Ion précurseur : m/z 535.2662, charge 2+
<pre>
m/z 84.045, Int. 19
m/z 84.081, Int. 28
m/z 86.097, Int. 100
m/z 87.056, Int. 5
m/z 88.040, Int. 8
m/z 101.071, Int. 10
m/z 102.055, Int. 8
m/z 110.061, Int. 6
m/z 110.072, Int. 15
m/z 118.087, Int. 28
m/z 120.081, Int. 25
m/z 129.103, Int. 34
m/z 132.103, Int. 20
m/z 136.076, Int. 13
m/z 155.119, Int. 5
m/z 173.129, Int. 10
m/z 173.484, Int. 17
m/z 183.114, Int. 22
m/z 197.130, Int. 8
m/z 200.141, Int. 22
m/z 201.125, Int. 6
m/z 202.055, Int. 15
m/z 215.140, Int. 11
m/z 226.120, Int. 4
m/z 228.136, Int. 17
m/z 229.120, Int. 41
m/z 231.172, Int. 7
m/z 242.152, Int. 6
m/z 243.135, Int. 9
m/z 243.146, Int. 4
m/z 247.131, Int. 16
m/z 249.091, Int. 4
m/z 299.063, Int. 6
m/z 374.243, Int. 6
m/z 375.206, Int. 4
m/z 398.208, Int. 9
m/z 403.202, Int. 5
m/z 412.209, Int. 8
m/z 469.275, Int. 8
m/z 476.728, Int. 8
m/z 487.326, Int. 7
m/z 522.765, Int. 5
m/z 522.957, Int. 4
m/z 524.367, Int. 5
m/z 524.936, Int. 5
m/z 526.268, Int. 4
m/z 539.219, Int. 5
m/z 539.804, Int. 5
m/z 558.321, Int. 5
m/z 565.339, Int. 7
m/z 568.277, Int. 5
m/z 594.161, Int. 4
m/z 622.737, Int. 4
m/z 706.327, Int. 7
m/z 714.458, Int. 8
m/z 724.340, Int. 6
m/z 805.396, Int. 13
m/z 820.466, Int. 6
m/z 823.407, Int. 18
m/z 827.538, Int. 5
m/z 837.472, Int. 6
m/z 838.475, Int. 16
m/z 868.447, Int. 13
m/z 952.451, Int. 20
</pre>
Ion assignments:
Imm-L/I 86.097
y2-H2O 229.120
y1 118.087
Imm-F 120.081
a2 200.141
internal TV-H2O 183.114
b8 952.451
Imm-E-H2O 84.045
b7 823.407
b2 228.136
y2 247.131
b7-H2O 805.396
internal TV-CO 173.129
Imm-E 102.055
b6-H2O 706.327
b6 724.340
internal TV 201.125
a1 87.056
prec-H2O²⁺ 526.268
internal TM(ox) 249.091
b3 375.206
Sequence: NLFTM(ox)TVEV 0.99
Modifications: oxidation on M5 | Chemical formula: C47H76N10O16S | Calculated monoisotopic mass: 1068.5161 Da | Intensity explained: 50% | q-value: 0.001 | Order taken from the database: N1-L2, T4-T6
Probable co-eluting peptide: ELLNLINKL/2 at m/z 535.33, with y1 132.103, b2 243.135, y3 374.243, y4 487.326, y6 714.458, y7 827.538

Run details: The specimen is from Homo sapiens. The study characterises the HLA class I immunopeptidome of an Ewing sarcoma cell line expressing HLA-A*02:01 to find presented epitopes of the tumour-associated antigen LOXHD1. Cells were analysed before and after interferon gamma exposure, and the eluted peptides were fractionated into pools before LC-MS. Sample preparation did not include digestion with a protease. Spectra were recorded on Orbitrap Fusion using HCD fragmentation.